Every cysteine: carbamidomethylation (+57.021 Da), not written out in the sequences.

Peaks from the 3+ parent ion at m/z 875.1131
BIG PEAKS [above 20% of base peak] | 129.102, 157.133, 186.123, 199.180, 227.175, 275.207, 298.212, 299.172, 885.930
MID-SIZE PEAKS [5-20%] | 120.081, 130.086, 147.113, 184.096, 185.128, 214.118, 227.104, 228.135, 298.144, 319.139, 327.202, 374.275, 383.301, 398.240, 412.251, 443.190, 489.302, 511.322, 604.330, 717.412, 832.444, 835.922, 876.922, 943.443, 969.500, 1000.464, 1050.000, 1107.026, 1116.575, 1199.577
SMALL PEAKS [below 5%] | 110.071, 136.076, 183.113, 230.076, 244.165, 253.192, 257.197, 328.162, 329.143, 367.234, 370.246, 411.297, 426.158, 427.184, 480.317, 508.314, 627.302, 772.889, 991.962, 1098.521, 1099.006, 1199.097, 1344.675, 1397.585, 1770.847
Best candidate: IIAINVNDPEAEK[Succinyl]FHDIDDVKK
Certainty: confident, 99%
Could also be: none
Modifications: succinylation on K13
Formula: C116H183N29O40
Mass error: -0.1 ppm
Backbone bonds with an ion: 18 of 21
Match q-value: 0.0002
Ion assignments:
199.180  a2
227.175  b2
298.212  b3
129.102  y1-H2O
885.930  y14^2
299.172  internal-AIN
157.133  internal-IA-CO
186.123  internal-NV-CO
275.207  y2
185.128  internal-IA
214.118  internal-NV
374.275  y3
228.135  internal-IN
147.113  y1
1000.464  y16^2
489.302  y4
398.240  internal-AINV
443.190  internal-NVND
969.500  y8
832.444  y7
120.081  imm(F)
717.412  y6
1107.026  y18^2
943.443  y15^2
383.301  a4
227.104  internal-PE
1116.575  y9
327.202  internal-INV
1050.000  y17^2
604.330  y5
876.922  y14-H2O^2
130.086  y1-NH3
772.889  y12^2
110.071  imm(H)
329.143  internal-VND
427.184  internal-PEAE
1344.675  y10
328.162  internal-NVN
230.076  internal-ND
257.197  y2-H2O
1770.847  y14
411.297  b4
508.314  b5-NH3

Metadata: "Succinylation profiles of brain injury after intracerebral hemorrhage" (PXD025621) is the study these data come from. The sample under study is from Mus musculus. The sample: strain: C57BL/6; material: brain tissue; treatment: sham (saline injection); time: 3 days after surgery; extract: succinyllysine-enriched peptides. Digested with trypsin. These are HCD spectra acquired on Q Exactive HF.